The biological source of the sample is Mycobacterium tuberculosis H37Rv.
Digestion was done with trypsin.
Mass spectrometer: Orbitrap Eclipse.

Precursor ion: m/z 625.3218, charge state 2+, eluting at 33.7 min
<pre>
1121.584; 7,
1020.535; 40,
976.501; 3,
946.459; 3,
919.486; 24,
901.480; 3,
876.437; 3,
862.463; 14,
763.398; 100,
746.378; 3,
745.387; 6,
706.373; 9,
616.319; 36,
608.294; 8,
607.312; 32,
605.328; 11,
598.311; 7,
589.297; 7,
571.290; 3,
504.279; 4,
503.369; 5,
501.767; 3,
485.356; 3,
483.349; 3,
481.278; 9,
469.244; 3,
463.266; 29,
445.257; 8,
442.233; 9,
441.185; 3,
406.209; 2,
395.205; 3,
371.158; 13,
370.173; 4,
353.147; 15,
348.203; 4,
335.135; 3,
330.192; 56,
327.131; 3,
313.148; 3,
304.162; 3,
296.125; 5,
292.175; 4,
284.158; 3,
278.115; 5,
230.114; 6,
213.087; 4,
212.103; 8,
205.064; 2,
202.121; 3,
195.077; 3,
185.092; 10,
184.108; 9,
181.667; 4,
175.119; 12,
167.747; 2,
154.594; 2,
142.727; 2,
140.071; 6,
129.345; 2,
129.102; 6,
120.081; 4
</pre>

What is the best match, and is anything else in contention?
QTTGVGTTTVER, 99%

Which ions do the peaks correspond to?
175.119 = y1 | 202.121 = a2 | 212.103 = b2-H2O | 213.087 = b2-NH3 | 230.114 = b2 | 304.162 = y2 | 313.148 = b3-H2O | 370.173 = b4-H2O | 371.158 = b4-NH3 | 469.244 = b5-H2O | 501.767 = y10-H2O^2+ | 504.279 = y4 | 605.328 = y5 | 616.319 = precursor-H2O^2+ | 706.373 = y6 | 745.387 = y7-H2O | 763.398 = y7 | 862.463 = y8 | 901.480 = y9-H2O | 919.486 = y9 | 1020.535 = y10 | 1121.584 = y11